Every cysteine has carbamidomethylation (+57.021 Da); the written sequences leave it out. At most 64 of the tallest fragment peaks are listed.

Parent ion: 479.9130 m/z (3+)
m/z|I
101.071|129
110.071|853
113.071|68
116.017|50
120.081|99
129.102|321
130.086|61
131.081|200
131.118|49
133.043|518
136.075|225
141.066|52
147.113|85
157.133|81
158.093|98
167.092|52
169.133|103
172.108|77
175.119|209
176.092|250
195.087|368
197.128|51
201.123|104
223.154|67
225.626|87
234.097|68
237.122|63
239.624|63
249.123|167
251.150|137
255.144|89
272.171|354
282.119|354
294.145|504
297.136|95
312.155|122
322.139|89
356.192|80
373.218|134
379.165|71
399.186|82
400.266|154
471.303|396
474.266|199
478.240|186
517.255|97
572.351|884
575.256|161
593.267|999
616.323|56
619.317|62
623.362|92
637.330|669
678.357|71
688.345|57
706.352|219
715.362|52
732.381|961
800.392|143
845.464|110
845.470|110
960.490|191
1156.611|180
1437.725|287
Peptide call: HGSPVDICTAKPR (prob. 99%)
Modified residues: only the fixed ones
Mass error: -1.6 ppm
Bond coverage: 10 of 12
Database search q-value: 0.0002
Observed mass: 1436.717 Da
Stretches of unproven order: H1-G2, P4-V5
Assignments: 110.071 is H immonium; 133.043 is C(cam) immonium; 158.093 is y(1)-17; 167.092 is a(2); 169.133 is internal PV-28; 175.119 is y(1); 195.087 is b(2); 197.128 is internal PV; 239.624 is b(5)(2+); 255.144 is y(2)-17; 272.171 is y(2); 282.119 is b(3); 297.136 is b(6)(2+); 312.155 is internal PVD; 399.186 is internal SPVD; 400.266 is y(3); 471.303 is y(4); 478.240 is b(5); 572.351 is y(5); 575.256 is b(6)-18; 593.267 is b(6); 678.357 is a(7); 688.345 is b(7)-18; 706.352 is b(7); 732.381 is y(6); 845.464 is y(7); 960.490 is y(8); 1156.611 is y(10); 1437.725 is prec

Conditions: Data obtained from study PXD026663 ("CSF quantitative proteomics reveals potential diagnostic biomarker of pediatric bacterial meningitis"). The sample material stems from Homo sapiens. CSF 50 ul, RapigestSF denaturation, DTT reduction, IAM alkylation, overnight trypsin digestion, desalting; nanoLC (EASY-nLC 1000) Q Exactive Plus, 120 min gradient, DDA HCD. Sample conditions: material: cerebrospinal fluid. Cleaved with trypsin. Fragment peaks have been charge-reduced to 1+ wherever their charge could be determined.